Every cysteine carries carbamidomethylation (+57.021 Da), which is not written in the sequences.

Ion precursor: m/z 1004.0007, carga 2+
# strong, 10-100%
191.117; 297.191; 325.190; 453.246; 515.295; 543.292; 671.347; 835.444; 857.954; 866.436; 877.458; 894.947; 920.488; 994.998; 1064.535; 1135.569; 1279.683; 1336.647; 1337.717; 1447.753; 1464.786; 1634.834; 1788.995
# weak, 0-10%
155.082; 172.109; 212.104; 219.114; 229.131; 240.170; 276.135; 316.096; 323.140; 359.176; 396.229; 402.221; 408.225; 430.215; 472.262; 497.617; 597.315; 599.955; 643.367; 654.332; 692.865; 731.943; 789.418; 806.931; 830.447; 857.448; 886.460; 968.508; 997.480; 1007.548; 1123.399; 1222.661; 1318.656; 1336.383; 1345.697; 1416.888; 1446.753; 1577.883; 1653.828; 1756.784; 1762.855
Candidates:
1) AFGPGLQGGSAGSPARFTIDT - strong
Molecular formula: C88H135N25O29
Theoretical neutral mass: 2005.9858 Da
Intensity explained: 57%
Taxon: Homo sapiens
Order not fixed by the main ion series: A1-F2, G8-S10, G12-S13, P14-T21
Matched peaks: 1336.65 y14, 866.44 y18++, 894.95 y19++, 515.30 a6, 1064.54 y10, 543.29 b6, 920.49 y8, 995.00 precursor-H2O++, 671.35 b7, 453.25 internal PGLQG, 1135.57 y11, 191.12 a2, 1634.83 y17, 857.95 y18-H2O++ isotope, 212.10 internal GPG, 276.14 b3, 155.08 internal GP, 430.22 b5, 857.45 y18-H2O++, 219.11 b2, 1318.66 y14-H2O, 654.33 b7-NH3

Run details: The sample derives from Homo sapiens. Tandem mass spectra were obtained by HCD.